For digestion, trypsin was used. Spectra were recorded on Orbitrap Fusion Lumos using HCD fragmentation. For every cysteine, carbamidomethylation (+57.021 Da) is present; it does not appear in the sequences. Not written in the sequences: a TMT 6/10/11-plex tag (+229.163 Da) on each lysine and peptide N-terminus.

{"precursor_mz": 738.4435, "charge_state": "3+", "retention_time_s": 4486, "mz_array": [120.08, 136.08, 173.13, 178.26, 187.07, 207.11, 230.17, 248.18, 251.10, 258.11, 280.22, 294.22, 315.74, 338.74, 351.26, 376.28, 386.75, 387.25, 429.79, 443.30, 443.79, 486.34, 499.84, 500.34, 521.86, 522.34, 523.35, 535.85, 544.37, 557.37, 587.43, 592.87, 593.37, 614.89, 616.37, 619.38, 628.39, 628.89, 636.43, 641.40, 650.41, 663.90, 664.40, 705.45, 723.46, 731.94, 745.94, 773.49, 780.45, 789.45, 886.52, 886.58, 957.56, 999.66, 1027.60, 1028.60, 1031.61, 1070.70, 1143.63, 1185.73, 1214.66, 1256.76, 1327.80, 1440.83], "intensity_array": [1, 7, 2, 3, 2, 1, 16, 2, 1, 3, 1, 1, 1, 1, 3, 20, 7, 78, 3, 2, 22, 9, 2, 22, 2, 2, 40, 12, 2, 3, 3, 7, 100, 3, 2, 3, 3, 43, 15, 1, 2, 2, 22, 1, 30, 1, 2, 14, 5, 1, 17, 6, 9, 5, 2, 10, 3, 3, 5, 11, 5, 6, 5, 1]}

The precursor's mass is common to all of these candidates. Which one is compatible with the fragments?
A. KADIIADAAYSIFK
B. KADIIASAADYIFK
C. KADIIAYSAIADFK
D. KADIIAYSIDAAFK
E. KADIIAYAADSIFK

The peptide is KADIIADAAYSIFK (A).

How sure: confident
Labelled peaks:
y1: 376.28
y2: 523.35
y3: 636.43
y4: 723.46
y5: 886.52
y6: 957.56
y7: 1028.60
y8: 1143.63
y9: 1214.66
y11: 1440.83
b1: 587.43
b1++: 294.22
b3: 773.49
b3++: 387.25
b4: 886.58
b4++: 443.79
b5: 999.66
b5++: 500.34
b6: 1070.70
b6++: 535.85
b7: 1185.73
b7++: 593.37
b8: 1256.76
b8++: 628.89
b9: 1327.80
b9++: 664.40
b10++: 745.94
b11++: 789.45
y4-H2O: 705.45
b11-H2O++: 780.45
int AD: 187.07
int YS: 251.10
int ADA: 258.11
imm(F): 120.08
imm(Y): 136.08
tag ion: 230.17